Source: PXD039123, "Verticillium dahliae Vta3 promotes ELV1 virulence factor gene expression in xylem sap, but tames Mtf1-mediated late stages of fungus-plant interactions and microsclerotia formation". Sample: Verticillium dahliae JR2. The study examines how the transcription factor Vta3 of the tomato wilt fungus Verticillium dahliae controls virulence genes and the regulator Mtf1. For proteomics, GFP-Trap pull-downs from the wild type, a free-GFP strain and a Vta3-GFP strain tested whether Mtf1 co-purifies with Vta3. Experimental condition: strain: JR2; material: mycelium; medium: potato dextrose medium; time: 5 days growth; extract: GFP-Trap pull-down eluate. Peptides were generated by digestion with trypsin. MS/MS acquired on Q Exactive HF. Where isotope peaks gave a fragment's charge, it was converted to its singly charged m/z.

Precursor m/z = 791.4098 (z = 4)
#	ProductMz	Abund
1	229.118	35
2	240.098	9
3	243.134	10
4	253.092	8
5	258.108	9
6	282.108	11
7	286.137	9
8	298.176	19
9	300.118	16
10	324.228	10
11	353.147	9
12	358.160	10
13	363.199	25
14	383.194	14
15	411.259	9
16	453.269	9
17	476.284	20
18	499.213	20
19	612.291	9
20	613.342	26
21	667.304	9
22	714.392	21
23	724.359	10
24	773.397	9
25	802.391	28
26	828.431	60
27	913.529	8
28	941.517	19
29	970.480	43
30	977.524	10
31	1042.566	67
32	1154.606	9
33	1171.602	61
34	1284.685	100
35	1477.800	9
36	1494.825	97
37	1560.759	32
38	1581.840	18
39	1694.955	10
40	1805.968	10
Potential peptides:
1. VEEQSKTPAPDSAQLSPILETLNTHLSTR (0.99)
Formula: C135H224N38O49; Explained intensity: 85%; Cleavages seen: 16 of 28; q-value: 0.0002
Identified fragments: 229.12 (b2+), 240.10 (int EQ-H2O), 243.13 (int LE), 258.11 (int EQ), 282.11 (int PDS-H2O), 298.18 (int LSP), 300.12 (int PDS), 324.23 (int PIL), 358.16 (b3+), 363.20 (y3+), 411.26 (int LSPI), 453.27 (int PILE), 476.28 (y4+), 499.21 (int PDSAQ), 613.34 (y5+), 714.39 (y6+), 802.39 (b7+), 828.43 (y7+), 941.52 (y8+), 970.48 (b9+), 1042.57 (y9+), 1171.60 (y10+), 1284.69 (y11+), 1477.80 (y13-NH3+), 1494.83 (y13+), 1581.84 (y14+), 1694.96 (y15+), 1805.97 (y16-NH3+)